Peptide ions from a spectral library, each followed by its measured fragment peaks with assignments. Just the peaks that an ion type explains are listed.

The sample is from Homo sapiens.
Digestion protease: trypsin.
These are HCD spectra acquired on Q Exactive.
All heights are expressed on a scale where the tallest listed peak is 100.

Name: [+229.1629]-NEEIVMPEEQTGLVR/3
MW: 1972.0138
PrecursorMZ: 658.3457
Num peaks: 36
101.071 3 imm. Q
102.055 7 imm. E
104.053 31 imm. M
158.092 3 y(1)-NH3
175.118 23 y(1)
199.107 21 internal-PE-CO
227.102 21 internal-PE
230.169 18 cleaved tag
257.160 4 y(2)-NH3
272.159 5 internal-TGL
274.186 4 y(2)
344.212 5 b(1)
356.144 9 internal-PEE
444.291 9 y(4)
445.259 3 a(2)
473.255 16 b(2)
484.202 5 internal-PEEQ
514.771 6 y(9)(2+)
545.339 12 y(5)
574.302 13 a(3)
602.297 100 b(3)
656.371 4 y(6)-NH3
673.396 13 y(6)
687.386 16 a(4)
715.381 89 b(4)
784.430 4 y(7)-H2O
786.454 5 a(5)
802.439 25 y(7)
814.449 46 b(5)
913.470 4 y(8)-H2O
931.481 19 y(8)
945.489 7 b(6)
1010.528 3 y(9)-H2O
1011.514 3 y(9)-NH3
1028.534 52 y(9)
1159.574 6 y(10)
Match probability: 0.99

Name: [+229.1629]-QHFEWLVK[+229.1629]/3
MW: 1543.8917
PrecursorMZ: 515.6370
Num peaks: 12
110.071 41 imm. H
120.080 25 imm. F
159.091 11 imm. W
230.169 45 cleaved tag
248.146 4 b(2)(2+)
358.227 6 b(1)
376.274 100 y(1)
386.201 6 b(4)(2+)
475.342 44 y(2)
495.286 15 b(2)
588.426 7 y(3)
771.394 6 b(4)
Match probability: 0.99

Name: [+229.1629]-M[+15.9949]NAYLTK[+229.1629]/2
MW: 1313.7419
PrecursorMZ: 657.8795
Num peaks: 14
136.076 18 imm. Y
230.169 100 cleaved tag
376.276 41 y(1)
477.323 15 y(2)
491.250 5 b(2)
534.290 4 a(3)
562.286 16 b(3)
590.408 11 y(3)
649.365 4 p-NH3(2+)
697.354 10 a(4)
725.350 17 b(4)
753.473 8 y(4)
838.434 12 b(5)
939.478 4 b(6)
Match probability: 0.98

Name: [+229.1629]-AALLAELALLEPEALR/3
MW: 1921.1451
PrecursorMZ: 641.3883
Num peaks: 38
102.055 29 imm. E
157.133 5 internal-AL-CO
158.092 3 y(1)-NH3
173.092 3 internal-AE-CO
175.118 18 y(1)
185.128 9 internal-AL
199.107 3 internal-EP-CO
199.180 6 internal-LL-CO
201.086 14 internal-AE
215.138 6 internal-EL-CO
227.102 7 internal-EP
227.174 5 internal-LL
230.169 7 cleaved tag
243.133 5 internal-EL
271.176 3 y(2)-NH3
288.202 4 y(2)
293.170 3 y(5)(2+)
298.139 12 internal-PEA
301.207 3 b(1)
314.170 3 internal-LAE
359.239 12 y(3)
372.243 9 b(2)
411.223 4 internal-PEAL
485.328 26 b(3)
488.280 3 y(4)
568.307 9 y(5)-NH3
585.334 57 y(5)
598.412 42 b(4)
669.448 40 b(5)
696.364 6 y(6)-H2O
714.375 26 y(6)
770.495 6 a(6)
798.490 100 b(6)
827.459 35 y(7)
911.572 11 b(7)
940.543 15 y(8)
982.609 11 b(8)
1011.581 13 y(9)
Match probability: 0.99